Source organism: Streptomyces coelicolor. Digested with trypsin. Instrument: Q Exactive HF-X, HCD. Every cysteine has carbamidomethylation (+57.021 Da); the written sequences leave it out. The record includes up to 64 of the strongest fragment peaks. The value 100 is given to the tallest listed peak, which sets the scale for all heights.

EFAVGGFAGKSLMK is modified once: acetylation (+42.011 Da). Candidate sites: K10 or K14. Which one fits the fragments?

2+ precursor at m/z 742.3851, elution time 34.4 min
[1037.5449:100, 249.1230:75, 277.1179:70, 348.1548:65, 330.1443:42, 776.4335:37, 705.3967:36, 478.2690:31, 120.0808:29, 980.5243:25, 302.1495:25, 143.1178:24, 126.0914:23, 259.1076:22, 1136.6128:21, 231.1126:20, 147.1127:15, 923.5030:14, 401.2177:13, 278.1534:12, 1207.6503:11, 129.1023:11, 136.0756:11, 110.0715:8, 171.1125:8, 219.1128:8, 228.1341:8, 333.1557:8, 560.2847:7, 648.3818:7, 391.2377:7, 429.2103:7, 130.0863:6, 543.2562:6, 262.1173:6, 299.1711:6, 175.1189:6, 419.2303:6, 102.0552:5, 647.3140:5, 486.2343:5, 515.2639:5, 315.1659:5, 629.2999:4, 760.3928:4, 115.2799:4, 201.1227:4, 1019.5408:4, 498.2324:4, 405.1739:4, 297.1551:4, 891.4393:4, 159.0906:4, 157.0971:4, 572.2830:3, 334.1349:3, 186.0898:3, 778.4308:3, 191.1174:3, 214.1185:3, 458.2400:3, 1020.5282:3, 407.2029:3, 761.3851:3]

The peptide is EFAVGGFAGK(+42.01)SLMK; the site is K10. It is K10, and not K14, that fits y(1) at 147.1127, y(2) at 278.1534 and y(4) at 478.2690.

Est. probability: 99%
Annotation: 102.0552 is a(1), 120.0808 is immonium F, 126.0914 is immonium K(ac)-NH3, 129.1023 is y(1)-H2O, 130.0863 is y(1)-NH3, 143.1178 is immonium K(ac), 147.1127 is y(1), 157.0971 is int VG, 171.1125 is int AV, 191.1174 is int FA-CO, 201.1227 is int SL, 214.1185 is int VGG, 219.1128 is int FA, 228.1341 is int GK(+42.01), 249.1230 is a(2), 259.1076 is b(2)-H2O, 262.1173 is int GGF, 277.1179 is b(2), 278.1534 is y(2), 297.1551 is int GK(+42.01)S-H2O, 299.1711 is int AGK(+42.01), 315.1659 is int GK(+42.01)S, 330.1443 is b(3)-H2O, 333.1557 is int GGFA, 348.1548 is b(3), 391.2377 is y(3), 429.2103 is b(4)-H2O, 478.2690 is y(4), 486.2343 is b(5)-H2O, 543.2562 is b(6)-H2O, 705.3967 is y(6), 776.4335 is y(7), 923.5030 is y(8), 980.5243 is y(9), 1019.5408 is y(10)-H2O, 1037.5449 is y(10), 1136.6128 is y(11), 1207.6503 is y(12)